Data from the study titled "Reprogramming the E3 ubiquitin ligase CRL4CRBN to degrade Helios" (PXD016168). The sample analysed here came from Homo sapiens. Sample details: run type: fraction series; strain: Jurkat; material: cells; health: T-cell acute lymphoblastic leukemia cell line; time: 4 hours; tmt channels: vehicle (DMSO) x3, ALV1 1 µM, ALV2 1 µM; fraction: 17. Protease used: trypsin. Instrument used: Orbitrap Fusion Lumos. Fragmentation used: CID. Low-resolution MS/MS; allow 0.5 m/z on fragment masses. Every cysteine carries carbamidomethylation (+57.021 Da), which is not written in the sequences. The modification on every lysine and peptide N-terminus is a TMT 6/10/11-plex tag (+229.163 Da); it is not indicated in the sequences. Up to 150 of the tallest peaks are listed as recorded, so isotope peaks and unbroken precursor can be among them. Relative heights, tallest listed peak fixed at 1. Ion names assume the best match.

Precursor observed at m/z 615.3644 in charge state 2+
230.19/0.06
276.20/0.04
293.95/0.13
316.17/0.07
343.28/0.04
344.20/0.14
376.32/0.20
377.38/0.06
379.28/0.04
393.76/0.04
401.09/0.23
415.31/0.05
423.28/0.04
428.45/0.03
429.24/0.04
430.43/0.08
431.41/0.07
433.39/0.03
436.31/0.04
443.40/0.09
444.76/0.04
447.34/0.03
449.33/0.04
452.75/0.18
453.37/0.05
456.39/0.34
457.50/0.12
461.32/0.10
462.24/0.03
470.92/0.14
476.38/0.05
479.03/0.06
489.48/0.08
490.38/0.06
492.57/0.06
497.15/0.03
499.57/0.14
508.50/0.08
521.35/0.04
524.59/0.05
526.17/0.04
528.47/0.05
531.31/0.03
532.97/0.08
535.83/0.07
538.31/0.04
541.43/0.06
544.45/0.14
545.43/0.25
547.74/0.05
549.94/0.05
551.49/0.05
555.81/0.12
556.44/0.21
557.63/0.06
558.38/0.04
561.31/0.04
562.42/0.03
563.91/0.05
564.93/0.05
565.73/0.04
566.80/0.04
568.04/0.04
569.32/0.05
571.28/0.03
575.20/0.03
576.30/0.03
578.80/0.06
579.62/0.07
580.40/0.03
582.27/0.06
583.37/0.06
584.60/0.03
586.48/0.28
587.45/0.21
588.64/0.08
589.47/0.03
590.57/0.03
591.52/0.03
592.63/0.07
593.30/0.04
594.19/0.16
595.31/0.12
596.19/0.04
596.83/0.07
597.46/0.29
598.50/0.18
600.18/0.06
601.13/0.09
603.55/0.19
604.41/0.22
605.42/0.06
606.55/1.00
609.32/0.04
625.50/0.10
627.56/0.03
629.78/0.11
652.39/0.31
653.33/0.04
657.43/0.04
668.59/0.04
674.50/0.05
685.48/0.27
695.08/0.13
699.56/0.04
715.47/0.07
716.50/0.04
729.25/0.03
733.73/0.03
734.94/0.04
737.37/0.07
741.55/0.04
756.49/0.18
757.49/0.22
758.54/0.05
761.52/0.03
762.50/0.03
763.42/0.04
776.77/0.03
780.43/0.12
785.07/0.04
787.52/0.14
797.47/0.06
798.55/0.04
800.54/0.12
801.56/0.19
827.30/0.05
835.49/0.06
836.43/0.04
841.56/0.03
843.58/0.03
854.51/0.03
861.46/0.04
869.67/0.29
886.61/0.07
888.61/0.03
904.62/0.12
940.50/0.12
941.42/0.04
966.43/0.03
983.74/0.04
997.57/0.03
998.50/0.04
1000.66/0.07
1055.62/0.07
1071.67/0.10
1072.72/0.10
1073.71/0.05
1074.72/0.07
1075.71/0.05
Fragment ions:
ion	m/z
y4	545.43
y5	674.50
y6	787.52
y7	886.61
b2	443.40
b3	556.44
b4	685.48
b5	756.49
b6	869.67
b7	1055.62
y3-H2O	456.39
a2	415.31
b1 or y2-NH3	344.20
prec-H2O^2+	606.55
y3-H2O 13C	457.50
b3 13C	557.63
Best candidate: NVLEALWR
Conf.: almost certain
Calculated mass: 1228.7131 Da | Mass error: +0.9 ppm | Matched intensity: 26% | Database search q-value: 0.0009 | Measured neutral mass: 1228.714 Da | Stretches of unproven order: none